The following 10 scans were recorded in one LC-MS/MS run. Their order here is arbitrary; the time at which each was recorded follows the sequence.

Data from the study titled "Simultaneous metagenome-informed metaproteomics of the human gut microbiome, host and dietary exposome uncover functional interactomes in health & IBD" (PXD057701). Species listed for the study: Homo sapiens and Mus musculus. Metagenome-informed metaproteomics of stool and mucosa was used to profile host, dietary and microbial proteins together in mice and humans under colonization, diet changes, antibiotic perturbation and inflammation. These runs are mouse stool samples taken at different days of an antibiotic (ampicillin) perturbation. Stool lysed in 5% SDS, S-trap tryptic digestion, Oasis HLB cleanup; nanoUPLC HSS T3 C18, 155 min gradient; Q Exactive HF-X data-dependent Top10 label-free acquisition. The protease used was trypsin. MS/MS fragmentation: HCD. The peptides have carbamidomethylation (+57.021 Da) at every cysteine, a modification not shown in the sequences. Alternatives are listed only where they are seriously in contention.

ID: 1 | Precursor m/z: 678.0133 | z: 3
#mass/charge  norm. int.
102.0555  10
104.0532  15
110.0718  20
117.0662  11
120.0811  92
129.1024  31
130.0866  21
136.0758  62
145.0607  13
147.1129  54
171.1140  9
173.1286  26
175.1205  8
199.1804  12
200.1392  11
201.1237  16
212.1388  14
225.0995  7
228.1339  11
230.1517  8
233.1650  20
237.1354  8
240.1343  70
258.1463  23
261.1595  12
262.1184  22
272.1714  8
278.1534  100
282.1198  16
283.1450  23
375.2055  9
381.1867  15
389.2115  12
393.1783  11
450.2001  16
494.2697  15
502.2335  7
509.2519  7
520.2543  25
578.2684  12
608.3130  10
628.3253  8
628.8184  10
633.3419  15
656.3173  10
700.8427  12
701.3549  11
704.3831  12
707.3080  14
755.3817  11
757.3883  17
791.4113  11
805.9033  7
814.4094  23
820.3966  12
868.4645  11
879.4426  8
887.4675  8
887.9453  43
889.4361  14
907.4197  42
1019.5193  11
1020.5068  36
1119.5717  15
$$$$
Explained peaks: y1 = 147.1129; y2 = 278.1534; y3 = 393.1783; y4 = 450.2001; y6 = 707.3080; y7 = 820.3966; y8 = 907.4197; y9 = 1020.5068; y10 = 1119.5717; y11^2 = 628.8184; y13^2 = 700.8427; y14^2 = 757.3883; y15^2 = 814.4094; y16^2 = 887.9453; b2 = 145.0607; b3 = 258.1463; y1-H2O = 129.1024; y1-NH3 = 130.0866; y15-NH3^2 = 805.9033; b3-H2O = 240.1343; b5-NH3 = 502.2335; a2 = 117.0662; a3 = 230.1517; LG internal = 171.1140; SI-CO internal = 173.1286; NL-CO internal = 200.1392; SI internal = 201.1237; SH internal = 225.0995; NL internal = 228.1339; IF-CO internal = 233.1650; HV internal = 237.1354; IF internal = 261.1595; FN internal = 262.1184; GSH internal = 282.1198; IFN internal = 375.2055; GSHV internal = 381.1867; Imm-E = 102.0555; Imm-M = 104.0532; Imm-H = 110.0718; Imm-F = 120.0811
Likeliest peptide: GSIFNLGSHVLSLEQGN[Deamidated]MK [firm, 99%]
tR = 83.2 min

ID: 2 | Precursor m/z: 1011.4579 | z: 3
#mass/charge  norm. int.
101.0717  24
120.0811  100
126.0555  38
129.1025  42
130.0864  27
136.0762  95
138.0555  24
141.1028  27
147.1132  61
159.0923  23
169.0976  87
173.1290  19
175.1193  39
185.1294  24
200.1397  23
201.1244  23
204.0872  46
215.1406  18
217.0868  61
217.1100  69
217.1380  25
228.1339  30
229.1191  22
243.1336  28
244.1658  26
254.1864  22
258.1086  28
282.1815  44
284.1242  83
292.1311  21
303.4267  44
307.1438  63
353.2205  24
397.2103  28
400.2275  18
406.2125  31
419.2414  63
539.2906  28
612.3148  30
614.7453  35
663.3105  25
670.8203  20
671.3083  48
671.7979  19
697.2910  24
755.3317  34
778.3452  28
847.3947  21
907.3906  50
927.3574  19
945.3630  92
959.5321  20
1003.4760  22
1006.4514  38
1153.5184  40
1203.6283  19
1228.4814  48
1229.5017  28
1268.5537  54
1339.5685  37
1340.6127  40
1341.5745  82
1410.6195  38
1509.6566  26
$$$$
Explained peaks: y1 = 147.1132; y2 = 307.1438; y3 = 406.2125; y5 = 663.3105; y6 = 778.3452; y7 = 907.3906; y8 = 1006.4514; y9 = 1153.5184; y10 = 1268.5537; y11 = 1339.5685; y12 = 1410.6195; b6 = 697.2910; b8 = 945.3630; b11 = 1228.4814; b11^2 = 614.7453; b12 = 1341.5745; b14 = 1509.6566; b14^2 = 755.3317; b16^2 = 847.3947; y1-H2O = 129.1025; y1-NH3 = 130.0864; b8-H2O = 927.3574; AAD internal = 258.1086; LPA internal = 282.1815; PAD internal = 284.1242; PAIA internal = 353.2205; PADL internal = 397.2103; Imm-Q = 101.0717; Imm-F = 120.0811
Likeliest peptide: SEVEHDTM[Oxidation]PADLPAIAADFVEDQEVCK [firm, 98%]
tR = 89.0 min

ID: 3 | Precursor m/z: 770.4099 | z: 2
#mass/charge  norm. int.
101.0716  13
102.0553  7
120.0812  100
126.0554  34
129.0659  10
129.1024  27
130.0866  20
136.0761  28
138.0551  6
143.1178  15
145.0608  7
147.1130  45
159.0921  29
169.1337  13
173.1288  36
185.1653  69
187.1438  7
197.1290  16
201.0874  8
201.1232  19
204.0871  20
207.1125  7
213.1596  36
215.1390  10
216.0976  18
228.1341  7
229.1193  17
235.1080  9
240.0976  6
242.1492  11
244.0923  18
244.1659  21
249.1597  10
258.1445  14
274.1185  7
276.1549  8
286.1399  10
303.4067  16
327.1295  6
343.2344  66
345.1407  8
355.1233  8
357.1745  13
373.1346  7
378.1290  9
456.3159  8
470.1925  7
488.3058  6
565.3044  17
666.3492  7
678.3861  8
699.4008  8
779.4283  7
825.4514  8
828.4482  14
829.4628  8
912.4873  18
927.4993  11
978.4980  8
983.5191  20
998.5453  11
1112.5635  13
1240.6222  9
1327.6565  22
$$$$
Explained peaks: y1 = 147.1130; y5 = 565.3044; y6 = 678.3861; y7 = 825.4514; y8 = 912.4873; y9 = 983.5191; y10 = 1112.5635; y12 = 1240.6222; y13 = 1327.6565; b2 = 213.1596; y1-H2O = 129.1024; y1-NH3 = 130.0866; a2 = 185.1653; SGA internal = 216.0976; LSG internal = 258.1445; SGAE internal = 345.1407; Imm-E = 102.0553; Imm-F = 120.0812
Likeliest peptide: VLSGAEASFLSSMIK [firm, 99%]
tR = 86.3 min

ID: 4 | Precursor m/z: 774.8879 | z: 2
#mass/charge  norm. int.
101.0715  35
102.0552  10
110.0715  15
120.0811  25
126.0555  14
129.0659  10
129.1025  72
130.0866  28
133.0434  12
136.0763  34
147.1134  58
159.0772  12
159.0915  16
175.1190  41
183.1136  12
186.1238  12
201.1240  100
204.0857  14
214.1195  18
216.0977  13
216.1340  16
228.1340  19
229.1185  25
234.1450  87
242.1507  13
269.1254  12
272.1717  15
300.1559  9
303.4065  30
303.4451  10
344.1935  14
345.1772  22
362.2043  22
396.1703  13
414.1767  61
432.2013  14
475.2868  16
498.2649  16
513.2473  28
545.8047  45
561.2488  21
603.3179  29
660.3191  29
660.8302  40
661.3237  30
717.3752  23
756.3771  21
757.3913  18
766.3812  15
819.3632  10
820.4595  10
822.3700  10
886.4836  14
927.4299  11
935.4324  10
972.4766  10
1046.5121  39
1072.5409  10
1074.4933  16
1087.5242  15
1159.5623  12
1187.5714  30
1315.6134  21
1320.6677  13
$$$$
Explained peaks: y1 = 147.1134; y2 = 234.1450; y3 = 362.2043; y4 = 475.2868; y7 = 820.4595; y9^2 = 545.8047; y10^2 = 603.3179; y11 = 1320.6677; y11^2 = 660.8302; y12^2 = 717.3752; b2 = 229.1185; b8 = 927.4299; b9 = 1074.4933; b10 = 1187.5714; y1-H2O = 129.1025; y1-NH3 = 130.0866; y2-H2O = 216.1340; y3-H2O = 344.1935; y3-NH3 = 345.1772; a2 = 201.1240; precursor-NH3^2 = 766.3812; QS internal = 216.0977; LQ internal = 242.1507; Imm-Q = 101.0715; Imm-F = 120.0811
Likeliest peptide: DIN[Deamidated]DNRPTFLQSK [firm, 99%]
tR = 46.0 min

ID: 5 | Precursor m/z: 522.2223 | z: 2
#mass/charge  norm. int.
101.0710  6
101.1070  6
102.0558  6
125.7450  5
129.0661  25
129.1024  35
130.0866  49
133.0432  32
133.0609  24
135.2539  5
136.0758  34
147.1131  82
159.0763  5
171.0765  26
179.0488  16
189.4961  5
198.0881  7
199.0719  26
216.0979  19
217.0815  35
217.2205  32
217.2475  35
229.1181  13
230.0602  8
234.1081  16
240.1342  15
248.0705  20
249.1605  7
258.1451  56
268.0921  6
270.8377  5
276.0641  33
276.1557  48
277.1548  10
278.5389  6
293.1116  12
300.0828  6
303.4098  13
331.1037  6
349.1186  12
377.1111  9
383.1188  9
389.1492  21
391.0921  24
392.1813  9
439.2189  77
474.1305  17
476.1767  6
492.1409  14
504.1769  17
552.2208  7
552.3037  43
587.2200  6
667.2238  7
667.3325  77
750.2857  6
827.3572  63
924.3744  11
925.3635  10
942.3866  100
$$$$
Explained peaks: y1 = 147.1131; y2 = 276.1557; y3 = 439.2189; y4 = 552.3037; y5 = 667.3325; y6 = 827.3572; y7 = 942.3866; b2 = 217.0815; b3 = 377.1111; b4 = 492.1409; y1-H2O = 129.1024; y1-NH3 = 130.0866; y2-H2O = 258.1451; y7-H2O = 924.3744; y7-NH3 = 925.3635; b2-H2O = 199.0719; b4-H2O = 474.1305; b5-H2O = 587.2200; b6-H2O = 750.2857; a3 = 349.1186; DL internal = 229.1181; N[Deamidated]C-CO internal = 248.0705; LY-CO internal = 249.1605; N[Deamidated]C internal = 276.0641; LY internal = 277.1548; YE internal = 293.1116; CDL internal = 389.1492; N[Deamidated]CD internal = 391.0921; DLY internal = 392.1813; N[Deamidated]CDL internal = 504.1769; Imm-K = 101.1070; Imm-E = 102.0558; Imm-C(cam) = 133.0432; Imm-Y = 136.0758
Likeliest peptide: TN[Deamidated]CDLYEK [firm, 99%]
tR = 23.9 min

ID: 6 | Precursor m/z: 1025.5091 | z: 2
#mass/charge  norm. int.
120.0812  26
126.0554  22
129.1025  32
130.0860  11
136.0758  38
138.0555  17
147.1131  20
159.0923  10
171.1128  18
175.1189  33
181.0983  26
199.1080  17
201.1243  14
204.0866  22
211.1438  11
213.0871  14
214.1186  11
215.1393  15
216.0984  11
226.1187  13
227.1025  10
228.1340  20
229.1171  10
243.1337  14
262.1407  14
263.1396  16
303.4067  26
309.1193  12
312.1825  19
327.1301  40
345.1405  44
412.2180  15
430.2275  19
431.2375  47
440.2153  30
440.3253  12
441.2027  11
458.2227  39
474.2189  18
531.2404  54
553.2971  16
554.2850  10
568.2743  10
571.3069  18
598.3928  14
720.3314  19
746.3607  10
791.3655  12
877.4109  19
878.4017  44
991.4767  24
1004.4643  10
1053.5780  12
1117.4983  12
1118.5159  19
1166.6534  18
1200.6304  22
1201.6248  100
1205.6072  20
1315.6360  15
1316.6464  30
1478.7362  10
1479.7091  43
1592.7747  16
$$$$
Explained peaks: y1 = 175.1189; y3 = 431.2375; y6 = 720.3314; y7 = 791.3655; y8 = 878.4017; y9 = 991.4767; y11 = 1201.6248; y12 = 1316.6464; y13 = 1479.7091; y14 = 1592.7747; b3 = 345.1405; b4 = 458.2227; b5 = 571.3069; b2-H2O = 213.0871; b3-H2O = 327.1301; b4-H2O = 440.2153; b4-NH3 = 441.2027; b5-H2O = 553.2971; b5-NH3 = 554.2850; a4 = 430.2275; LS internal = 201.1243; PL internal = 211.1438; TN internal = 216.0984; NL internal = 228.1340; Imm-Y = 136.0758
Likeliest peptide: ETNLLYDPLLSASSN[Deamidated]QQR [good, 95%]
tR = 78.5 min

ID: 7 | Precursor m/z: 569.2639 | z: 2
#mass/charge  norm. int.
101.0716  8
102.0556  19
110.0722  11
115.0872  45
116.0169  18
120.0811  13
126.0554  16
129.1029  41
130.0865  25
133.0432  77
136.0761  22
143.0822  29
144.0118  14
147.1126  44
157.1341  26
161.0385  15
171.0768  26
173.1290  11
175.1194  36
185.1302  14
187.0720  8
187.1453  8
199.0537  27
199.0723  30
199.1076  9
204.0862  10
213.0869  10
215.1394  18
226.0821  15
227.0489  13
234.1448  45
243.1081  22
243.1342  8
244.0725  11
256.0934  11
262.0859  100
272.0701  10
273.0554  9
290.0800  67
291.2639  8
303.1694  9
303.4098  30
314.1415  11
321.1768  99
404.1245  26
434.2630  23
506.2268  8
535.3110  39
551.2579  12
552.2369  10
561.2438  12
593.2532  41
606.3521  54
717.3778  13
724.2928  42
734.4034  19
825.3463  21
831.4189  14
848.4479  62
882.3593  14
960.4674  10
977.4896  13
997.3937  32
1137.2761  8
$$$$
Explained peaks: y1 = 147.1126; y2 = 234.1448; y3 = 321.1768; y4 = 434.2630; y5 = 535.3110; y6 = 606.3521; y7 = 734.4034; y8 = 848.4479; y9 = 977.4896; b2 = 290.0800; b3 = 404.1245; y1-H2O = 129.1029; y1-NH3 = 130.0865; y3-H2O = 303.1694; y7-NH3 = 717.3778; y8-NH3 = 831.4189; y9-NH3 = 960.4674; b2-H2O = 272.0701; a1 = 133.0432; a2 = 262.0859; TI-CO internal = 187.1453; TI internal = 215.1394; NQ internal = 243.1081; Imm-Q = 101.0716; Imm-E = 102.0556
Likeliest peptide: CENQATISSK [firm, 99%]
tR = 15.5 min

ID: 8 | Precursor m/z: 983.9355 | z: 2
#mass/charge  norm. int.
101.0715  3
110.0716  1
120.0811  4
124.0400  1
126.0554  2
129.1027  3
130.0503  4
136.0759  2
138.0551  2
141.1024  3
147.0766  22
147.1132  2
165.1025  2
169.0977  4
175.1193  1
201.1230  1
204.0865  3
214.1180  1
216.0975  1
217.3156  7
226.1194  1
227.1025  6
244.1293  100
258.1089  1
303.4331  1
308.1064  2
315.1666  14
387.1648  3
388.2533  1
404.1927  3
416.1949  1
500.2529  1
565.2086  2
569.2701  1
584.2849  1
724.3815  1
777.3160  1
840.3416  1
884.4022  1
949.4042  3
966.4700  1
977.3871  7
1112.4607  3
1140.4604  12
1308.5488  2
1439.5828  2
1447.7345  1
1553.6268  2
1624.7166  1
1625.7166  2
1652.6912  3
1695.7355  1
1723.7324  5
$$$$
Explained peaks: y1 = 147.0766; y2 = 244.1293; y3 = 315.1666; b2 = 308.1064; b4 = 565.2086; b6 = 840.3416; b7 = 977.3871; b8 = 1140.4604; b10 = 1308.5488; b11 = 1439.5828; b13 = 1553.6268; b13^2 = 777.3160; b14 = 1652.6912; b15 = 1723.7324; y1-NH3 = 130.0503; y2-H2O = 226.1194; y2-NH3 = 227.1025; a7 = 949.4042; a8 = 1112.4607; a15 = 1695.7355; PA-CO internal = 141.1024; PA internal = 169.0977; GGV internal = 214.1180; QE internal = 258.1089; Imm-Q = 101.0715; Imm-H = 110.0716; Imm-F = 120.0811; Imm-Y = 136.0759
Likeliest peptide: FCQEFQHYPAMGGVAPQ [firm, 99%]
tR = 59.4 min

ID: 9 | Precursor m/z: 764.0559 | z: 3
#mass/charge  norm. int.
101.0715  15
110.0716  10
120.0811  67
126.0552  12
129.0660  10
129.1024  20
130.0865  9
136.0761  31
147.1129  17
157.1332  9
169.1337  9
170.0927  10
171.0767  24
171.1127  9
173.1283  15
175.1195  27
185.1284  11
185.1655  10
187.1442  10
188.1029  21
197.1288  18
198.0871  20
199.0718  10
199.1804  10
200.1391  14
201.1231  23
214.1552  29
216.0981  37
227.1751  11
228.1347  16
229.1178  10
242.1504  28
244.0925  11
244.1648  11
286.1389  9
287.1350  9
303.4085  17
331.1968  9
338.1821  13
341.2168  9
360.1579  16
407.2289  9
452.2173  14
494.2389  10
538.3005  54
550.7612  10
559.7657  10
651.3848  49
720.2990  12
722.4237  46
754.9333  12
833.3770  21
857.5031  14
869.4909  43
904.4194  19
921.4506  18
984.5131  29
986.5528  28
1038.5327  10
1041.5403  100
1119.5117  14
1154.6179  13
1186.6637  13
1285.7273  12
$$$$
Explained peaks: y1 = 175.1195; y2 = 338.1821; y4 = 538.3005; y5 = 651.3848; y6 = 722.4237; y7 = 869.4909; y8 = 984.5131; y9 = 1041.5403; y10 = 1154.6179; b2 = 216.0981; b9 = 921.4506; b2-H2O = 198.0871; b2-NH3 = 199.0718; b7-NH3 = 720.2990; b7-H2O^2 = 360.1579; b8-NH3 = 833.3770; b9-NH3 = 904.4194; b9-H2O^2 = 452.2173; b11-NH3 = 1119.5117; b11-H2O^2 = 559.7657; a1 = 101.0715; a2 = 188.1029; IA-CO internal = 157.1332; LG internal = 171.1127; IS-CO internal = 173.1283; IA internal = 185.1284; NL-CO internal = 200.1391; IS internal = 201.1231; NL internal = 228.1347; LGD internal = 286.1389; ATN internal = 287.1350; Imm-H = 110.0716; Imm-F = 120.0811; Imm-Y = 136.0761
Likeliest peptide: QSPASHEIATNLGDFAISLYR [firm, 99%]
tR = 86.0 min

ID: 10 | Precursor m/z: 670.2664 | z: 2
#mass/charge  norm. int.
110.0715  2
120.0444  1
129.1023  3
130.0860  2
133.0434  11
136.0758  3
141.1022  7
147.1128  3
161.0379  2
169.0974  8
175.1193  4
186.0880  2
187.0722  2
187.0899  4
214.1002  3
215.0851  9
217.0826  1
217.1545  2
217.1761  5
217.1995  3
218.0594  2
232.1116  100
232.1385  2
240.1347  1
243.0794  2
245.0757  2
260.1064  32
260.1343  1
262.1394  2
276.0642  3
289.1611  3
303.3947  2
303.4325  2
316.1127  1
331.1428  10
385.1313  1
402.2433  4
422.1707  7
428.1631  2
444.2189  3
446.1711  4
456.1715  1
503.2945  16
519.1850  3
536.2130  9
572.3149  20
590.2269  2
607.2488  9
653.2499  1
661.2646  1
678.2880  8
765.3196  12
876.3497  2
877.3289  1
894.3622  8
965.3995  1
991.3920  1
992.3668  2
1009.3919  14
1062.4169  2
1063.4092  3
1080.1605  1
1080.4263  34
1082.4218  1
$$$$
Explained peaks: y1 = 147.1128; y2 = 262.1394; y3 = 422.1707; y4 = 536.2130; y5 = 607.2488; y6 = 678.2880; y7 = 765.3196; y8 = 894.3622; y9 = 1009.3919; y10 = 1080.4263; b2 = 260.1064; b3 = 331.1428; b4 = 446.1711; y1-H2O = 129.1023; y1-NH3 = 130.0860; y4-NH3 = 519.1850; y5-NH3 = 590.2269; y8-H2O = 876.3497; y8-NH3 = 877.3289; y9-NH3 = 992.3668; y10-H2O = 1062.4169; y10-NH3 = 1063.4092; b4-H2O = 428.1631; a1 = 133.0434; a2 = 232.1116; precursor-H2O^2 = 661.2646; AN internal = 186.0880; AD internal = 187.0722; ES internal = 217.0826; DE internal = 245.0757; CD internal = 276.0642; ADE internal = 316.1127
Likeliest peptide: CVADESAANCDK [firm, 99%]
tR = 17.8 min